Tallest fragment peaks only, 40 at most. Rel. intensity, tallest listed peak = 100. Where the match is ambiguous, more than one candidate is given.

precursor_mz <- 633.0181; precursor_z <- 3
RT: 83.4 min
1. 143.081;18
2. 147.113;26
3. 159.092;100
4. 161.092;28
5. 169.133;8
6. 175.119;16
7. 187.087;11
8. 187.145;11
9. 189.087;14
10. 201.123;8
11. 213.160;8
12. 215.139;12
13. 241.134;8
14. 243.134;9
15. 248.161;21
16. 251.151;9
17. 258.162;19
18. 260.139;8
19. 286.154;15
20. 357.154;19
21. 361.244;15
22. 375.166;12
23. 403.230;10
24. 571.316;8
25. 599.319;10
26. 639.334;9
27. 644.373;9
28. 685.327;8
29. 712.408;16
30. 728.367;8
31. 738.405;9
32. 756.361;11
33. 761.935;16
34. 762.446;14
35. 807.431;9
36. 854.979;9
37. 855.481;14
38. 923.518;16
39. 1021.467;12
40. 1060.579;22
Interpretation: STWVILHHK(+57.02)VYDLTK [0.80]; STWVILHH(+57.02)KVYDLTK [0.10]
The site of the modification is ambiguous.
Peaks accounted for under the best match: imm W at 159.092, a2 at 161.092, y1 at 147.113, y8 at 1060.579, y2 at 248.161, WV-CO internal at 258.162, b3-H2O at 357.154, y7 at 923.518, y11^2 at 712.408, y12^2 at 761.935, y3 at 361.244, WV internal at 286.154, b2 at 189.087, y13^2 isotope at 855.481, LT internal at 215.139, b3 at 375.166, LT-CO internal at 187.145, y9^2 at 599.319, y5 at 639.334, LH internal at 251.151, y13^2 at 854.979, y6 at 738.405, b9-H2O^2 at 571.316, VI internal at 213.160

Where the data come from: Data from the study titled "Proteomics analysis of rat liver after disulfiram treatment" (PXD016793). Source organism: Rattus norvegicus. The sample: strain: Sprague-Dawley; material: liver; treatment: none (standard diet alone); dose: 0 mg/kg body weight; medium: standard diet; time: 12 weeks. Digestion was done with trypsin. Run on Q Exactive, fragmented with HCD.